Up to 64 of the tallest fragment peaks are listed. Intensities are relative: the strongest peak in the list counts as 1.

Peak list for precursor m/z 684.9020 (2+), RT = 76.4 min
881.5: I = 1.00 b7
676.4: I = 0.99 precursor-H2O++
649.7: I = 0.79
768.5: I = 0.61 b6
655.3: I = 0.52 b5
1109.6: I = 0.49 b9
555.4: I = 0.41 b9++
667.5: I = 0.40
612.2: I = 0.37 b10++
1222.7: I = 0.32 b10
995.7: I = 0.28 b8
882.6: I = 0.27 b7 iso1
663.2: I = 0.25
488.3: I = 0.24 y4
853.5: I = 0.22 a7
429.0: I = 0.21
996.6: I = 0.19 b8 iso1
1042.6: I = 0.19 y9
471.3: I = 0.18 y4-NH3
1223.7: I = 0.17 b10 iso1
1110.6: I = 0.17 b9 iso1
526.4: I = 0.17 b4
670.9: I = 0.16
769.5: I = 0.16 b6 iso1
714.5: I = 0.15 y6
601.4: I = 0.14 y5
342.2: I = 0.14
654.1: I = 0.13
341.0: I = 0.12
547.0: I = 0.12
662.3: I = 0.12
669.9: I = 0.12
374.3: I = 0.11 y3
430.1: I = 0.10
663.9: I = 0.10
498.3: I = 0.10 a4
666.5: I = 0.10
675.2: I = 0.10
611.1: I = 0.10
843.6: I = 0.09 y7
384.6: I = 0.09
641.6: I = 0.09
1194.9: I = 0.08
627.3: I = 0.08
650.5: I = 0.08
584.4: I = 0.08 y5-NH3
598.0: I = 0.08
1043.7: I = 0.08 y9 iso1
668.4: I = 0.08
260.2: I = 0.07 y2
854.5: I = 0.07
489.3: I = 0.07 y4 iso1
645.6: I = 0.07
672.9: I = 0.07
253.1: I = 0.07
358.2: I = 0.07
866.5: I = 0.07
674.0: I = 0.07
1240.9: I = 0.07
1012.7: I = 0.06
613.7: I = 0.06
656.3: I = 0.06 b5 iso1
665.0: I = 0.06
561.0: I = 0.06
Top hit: (+57.02)-IRAQELINNLK
Assignment confidence: low, 60%
Other candidates: something unlisted (low, 40%)
Precursor neutral mass: 1367.789 Da

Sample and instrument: Sample origin: Bacillus subtilis subsp. subtilis str. 168. Conditions of this sample: strain: 168 trp+; material: cells; extract: Lys-C digest; method: LTQ Orbitrap Elite, CID. Fragmentation type: CID. Low-resolution MS/MS; allow 0.5 m/z on fragment masses.